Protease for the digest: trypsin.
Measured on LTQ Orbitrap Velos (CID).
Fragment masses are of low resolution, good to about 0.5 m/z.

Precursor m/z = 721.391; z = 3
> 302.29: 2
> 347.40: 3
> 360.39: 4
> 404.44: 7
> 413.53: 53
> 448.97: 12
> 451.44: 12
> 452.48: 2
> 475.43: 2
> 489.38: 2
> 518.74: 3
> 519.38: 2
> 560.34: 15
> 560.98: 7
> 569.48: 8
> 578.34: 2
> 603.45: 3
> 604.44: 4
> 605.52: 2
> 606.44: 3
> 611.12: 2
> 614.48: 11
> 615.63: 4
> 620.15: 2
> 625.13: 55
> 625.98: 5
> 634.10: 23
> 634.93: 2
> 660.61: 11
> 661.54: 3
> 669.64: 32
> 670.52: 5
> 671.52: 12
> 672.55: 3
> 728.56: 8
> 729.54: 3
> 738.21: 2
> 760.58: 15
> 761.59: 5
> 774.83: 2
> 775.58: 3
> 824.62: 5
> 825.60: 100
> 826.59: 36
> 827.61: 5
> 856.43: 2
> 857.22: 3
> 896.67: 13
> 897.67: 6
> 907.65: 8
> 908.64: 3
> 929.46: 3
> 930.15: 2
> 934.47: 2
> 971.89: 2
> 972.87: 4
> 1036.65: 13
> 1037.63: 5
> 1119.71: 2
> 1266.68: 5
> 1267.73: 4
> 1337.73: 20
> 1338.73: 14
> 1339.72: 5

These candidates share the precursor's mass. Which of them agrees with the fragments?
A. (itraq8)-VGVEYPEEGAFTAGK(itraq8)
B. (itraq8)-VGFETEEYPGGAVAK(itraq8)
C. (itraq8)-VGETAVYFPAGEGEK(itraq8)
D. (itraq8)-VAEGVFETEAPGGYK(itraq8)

Best fit: D

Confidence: 99%
Peak identities:
404.44 → b1
413.53 → y5^2
448.97 → y6^2
451.44 → y1
452.48 → y1+i
475.43 → b2
560.34 → b8-H2O^2
569.48 → b8^2
604.44 → b3
605.52 → b3+i
614.48 → y2
615.63 → y2+i
625.13 → b9-H2O^2
634.10 → b9^2
660.61 → b10-H2O^2
669.64 → b10^2
671.52 → y3
672.55 → y3+i
728.56 → y4
729.54 → y4+i
760.58 → b5
761.59 → b5+i
825.60 → y5
826.59 → y5+i
896.67 → y6
897.67 → y6+i
907.65 → b6
908.64 → b6+i
1036.65 → b7
1037.63 → b7+i
1266.68 → b9
1267.73 → b9+i
1337.73 → b10
1338.73 → b10+i